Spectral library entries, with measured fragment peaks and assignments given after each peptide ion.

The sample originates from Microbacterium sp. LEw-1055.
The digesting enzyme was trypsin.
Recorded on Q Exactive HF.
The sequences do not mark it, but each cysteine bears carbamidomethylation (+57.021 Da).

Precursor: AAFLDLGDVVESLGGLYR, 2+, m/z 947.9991
[
143.0825  9 [b2]
175.1181  22 [y1]
191.1187  8
211.1443  9
229.1192  11 [LD internal]
233.1643  33
245.1278  40
261.1562  7
286.1405  8 [DLG internal]
290.1500  89 [b3]
371.1902  10 [GDVV internal]
376.1864  56 [FLD internal]
401.1663  7 [DLGD internal]
447.2259  9 [AFLD internal]
518.2617  11 [b5]
565.3088  28 [y5]
765.4270  46 [y7]
894.4606  46 [y8]
993.5356  53 [y9]
1092.5947  41 [y10]
1207.6277  24 [y11]
1264.6522  100 [y12]
1266.6456  27
1377.7234  28 [y13]
1492.7548  38 [y14]
1494.7050  8
]
Estimated confidence: 99%

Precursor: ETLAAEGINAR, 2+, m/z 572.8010
[
84.0447  2 [imm. E-H2O]
86.0913  4
86.0969  100 [imm. L/I]
102.0556  3 [a1]
115.0865  4 [AA-CO internal]
140.0704  15
143.0813  8 [AA internal]
157.1329  3 [LA-CO internal]
158.0807  8
167.0814  3
175.1189  17 [y1]
185.0912  17
185.1282  8 [LA internal]
185.1645  4
187.0715  2 [EG internal]
187.1438  8 [TL-CO internal]
195.0766  15
201.0861  4 [AE internal]
203.1021  11 [a2]
213.0867  39 [b2-H2O]
214.2449  2
214.2658  3
215.1380  2 [TL internal]
231.0973  13 [b2]
246.1560  3 [y2]
258.1098  3 [AEG internal]
272.1259  3 [AAE internal]
280.1643  10
298.1767  3
308.1607  18
326.1711  22 [b3-H2O]
343.1743  3 [y3-NH3]
344.1812  4 [b3]
360.1959  3 [y3]
397.2052  9 [b4-H2O]
473.2827  3 [y4]
530.3038  35 [y5]
659.3440  32 [y6]
730.3835  44 [y7]
801.4246  27 [y8]
812.1859  3
914.5033  9 [y9]
]
Estimated confidence: 99%